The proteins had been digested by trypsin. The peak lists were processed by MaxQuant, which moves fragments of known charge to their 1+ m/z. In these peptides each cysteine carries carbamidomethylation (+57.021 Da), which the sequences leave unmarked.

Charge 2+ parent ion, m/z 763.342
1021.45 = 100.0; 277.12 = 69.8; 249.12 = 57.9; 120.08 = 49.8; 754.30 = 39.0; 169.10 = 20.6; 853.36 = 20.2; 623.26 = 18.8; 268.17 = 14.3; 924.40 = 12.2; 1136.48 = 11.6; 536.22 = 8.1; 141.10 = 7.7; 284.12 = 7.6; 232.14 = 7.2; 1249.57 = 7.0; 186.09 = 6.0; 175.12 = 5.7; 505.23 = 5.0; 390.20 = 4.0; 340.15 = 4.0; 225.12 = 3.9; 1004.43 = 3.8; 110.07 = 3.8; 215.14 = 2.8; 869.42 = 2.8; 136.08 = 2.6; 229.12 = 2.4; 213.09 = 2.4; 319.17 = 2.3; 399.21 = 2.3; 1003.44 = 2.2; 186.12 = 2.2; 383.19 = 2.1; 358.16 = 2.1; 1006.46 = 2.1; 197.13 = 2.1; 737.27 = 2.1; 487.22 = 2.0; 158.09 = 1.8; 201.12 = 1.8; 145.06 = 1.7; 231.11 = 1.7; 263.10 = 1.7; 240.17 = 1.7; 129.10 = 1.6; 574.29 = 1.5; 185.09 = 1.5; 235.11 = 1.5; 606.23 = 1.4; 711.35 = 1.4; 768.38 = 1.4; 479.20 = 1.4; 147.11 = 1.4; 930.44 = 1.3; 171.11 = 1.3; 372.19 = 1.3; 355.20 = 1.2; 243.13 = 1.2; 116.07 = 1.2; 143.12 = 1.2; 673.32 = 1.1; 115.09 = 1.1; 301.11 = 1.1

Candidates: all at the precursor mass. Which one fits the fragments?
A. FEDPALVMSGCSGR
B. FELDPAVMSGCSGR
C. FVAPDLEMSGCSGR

B: FELDPAVMSGCSGR. b and y ion matches: 11 for A, 16 for B and 7 for C.

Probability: 99%
Assigned peaks: [(120.08, "Imm-F"), (141.10, "PA-CO internal"), (143.12, "AV-CO internal"), (145.06, "SG internal"), (158.09, "y1-NH3"), (169.10, "PA internal"), (171.11, "AV internal"), (175.12, "y1"), (185.09, "DP-CO internal"), (201.12, "LD-CO internal"), (213.09, "DP internal"), (215.14, "EL-CO internal"), (225.12, "EL-H2O internal"), (229.12, "LD internal"), (231.11, "VM internal"), (232.14, "y2"), (243.13, "EL internal"), (249.12, "a2"), (268.17, "PAV internal"), (277.12, "b2"), (284.12, "DPA internal"), (319.17, "y3"), (340.15, "ELD-H2O internal"), (358.16, "ELD internal"), (372.19, "b3-H2O"), (383.19, "DPAV internal"), (390.20, "b3"), (399.21, "PAVM internal"), (479.20, "y4"), (487.22, "b4-H2O"), (505.23, "b4"), (536.22, "y5"), (606.23, "y6-NH3"), (623.26, "y6"), (673.32, "b6"), (737.27, "y7-NH3"), (754.30, "y7"), (853.36, "y8"), (924.40, "y9"), (1003.44, "y10-H2O"), (1004.43, "y10-NH3"), (1021.45, "y10"), (1136.48, "y11"), (1249.57, "y12")]